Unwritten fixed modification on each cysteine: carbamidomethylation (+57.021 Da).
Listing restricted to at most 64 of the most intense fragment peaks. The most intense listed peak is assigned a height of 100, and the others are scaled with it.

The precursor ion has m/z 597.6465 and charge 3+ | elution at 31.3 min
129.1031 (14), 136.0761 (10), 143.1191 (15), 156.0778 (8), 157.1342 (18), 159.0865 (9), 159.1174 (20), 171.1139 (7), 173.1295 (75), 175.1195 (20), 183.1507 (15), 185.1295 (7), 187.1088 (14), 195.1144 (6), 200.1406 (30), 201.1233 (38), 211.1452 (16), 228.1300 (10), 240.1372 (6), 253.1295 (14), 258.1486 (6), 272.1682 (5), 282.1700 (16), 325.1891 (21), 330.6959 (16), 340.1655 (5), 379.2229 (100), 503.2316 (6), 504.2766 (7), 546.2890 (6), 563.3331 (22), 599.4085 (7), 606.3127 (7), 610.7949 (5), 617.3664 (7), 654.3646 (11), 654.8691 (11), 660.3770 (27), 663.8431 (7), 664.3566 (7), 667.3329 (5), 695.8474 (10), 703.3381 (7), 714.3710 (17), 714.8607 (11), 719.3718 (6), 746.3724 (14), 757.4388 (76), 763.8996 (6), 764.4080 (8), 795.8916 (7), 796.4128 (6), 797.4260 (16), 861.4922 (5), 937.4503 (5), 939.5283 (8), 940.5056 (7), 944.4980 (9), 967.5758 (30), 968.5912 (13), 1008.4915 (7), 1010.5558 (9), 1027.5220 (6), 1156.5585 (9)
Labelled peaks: 175.1195 y1; 504.2766 y4; 660.3770 y5; 797.4260 y6; 944.4980 y7; 610.7949 y9++; 667.3329 y10++; 695.8474 y11++; 746.3724 y12++; 795.8916 y13++; 201.1233 b2; 663.8431 y11-CH4SO++; 714.3710 y12-CH4SO++; 763.8996 y13-CH4SO++; 173.1295 a2; 764.4080 y13-CH4SO++ iso1
Putative IDs:
- TVVTGIEM[+15.9949]FHK[+27.9949]SLER (probable, 90%)
Modifications: oxidation on M8 and formylation on K11
Chemical formula: C78H127N21O25S
Monoisotopic mass: 1789.9033 Da
Protein: Elongation factor Tu, mitochondrial (TUFM, P49411)

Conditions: Sampled organism(s): Homo sapiens. Sample conditions: material: kidney biopsy, formalin-fixed paraffin-embedded; clinical group: focal segmental glomerulosclerosis (children). The proteins underwent trypsin digestion. Fragmentation: HCD; instrument: Q Exactive HF.